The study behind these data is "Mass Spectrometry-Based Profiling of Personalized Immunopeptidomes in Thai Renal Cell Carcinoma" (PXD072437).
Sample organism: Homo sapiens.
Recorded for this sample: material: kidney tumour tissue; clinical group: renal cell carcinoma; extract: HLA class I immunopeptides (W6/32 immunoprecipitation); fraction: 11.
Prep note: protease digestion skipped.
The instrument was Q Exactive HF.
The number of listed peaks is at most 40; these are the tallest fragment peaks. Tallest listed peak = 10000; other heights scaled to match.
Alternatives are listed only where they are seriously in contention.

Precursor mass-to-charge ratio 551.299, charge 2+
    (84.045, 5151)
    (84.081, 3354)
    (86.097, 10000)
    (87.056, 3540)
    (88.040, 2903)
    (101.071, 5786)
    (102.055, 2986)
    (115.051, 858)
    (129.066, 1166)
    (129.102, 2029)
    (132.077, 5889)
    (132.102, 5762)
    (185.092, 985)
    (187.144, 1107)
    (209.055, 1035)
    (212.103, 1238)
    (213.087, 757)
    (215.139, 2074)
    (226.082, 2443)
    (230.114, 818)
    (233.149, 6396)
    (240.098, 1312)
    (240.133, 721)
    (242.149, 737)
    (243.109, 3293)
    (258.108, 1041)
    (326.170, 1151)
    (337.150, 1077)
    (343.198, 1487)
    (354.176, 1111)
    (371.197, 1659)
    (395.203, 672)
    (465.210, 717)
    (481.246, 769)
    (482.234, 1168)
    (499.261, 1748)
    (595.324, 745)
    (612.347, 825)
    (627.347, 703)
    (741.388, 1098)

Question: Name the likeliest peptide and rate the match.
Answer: NQKQLEQTL, probability 0.99

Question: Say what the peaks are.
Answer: 84.045 is immonium E-H2O, 84.081 is immonium K-NH3, 86.097 is immonium L/I, 87.056 is a1, 101.071 is immonium Q, 102.055 is immonium E, 132.102 is y1, 212.103 is internal-QT-H2O, 215.139 is y2-H2O, 226.082 is b2-NH3, 230.114 is internal-QT, 233.149 is y2, 240.098 is internal-EQ-H2O, 242.149 is internal-QL, 243.109 is b2, 258.108 is internal-EQ, 343.198 is y3-H2O, 354.176 is b3-NH3, 481.246 is b4-H2O, 482.234 is b4-NH3, 499.261 is b4, 595.324 is b5-NH3, 612.347 is b5, 741.388 is b6

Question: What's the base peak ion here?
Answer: The ion at m/z 86.097 is immonium L/I, corresponding to the immonium ion of leucine or isoleucine.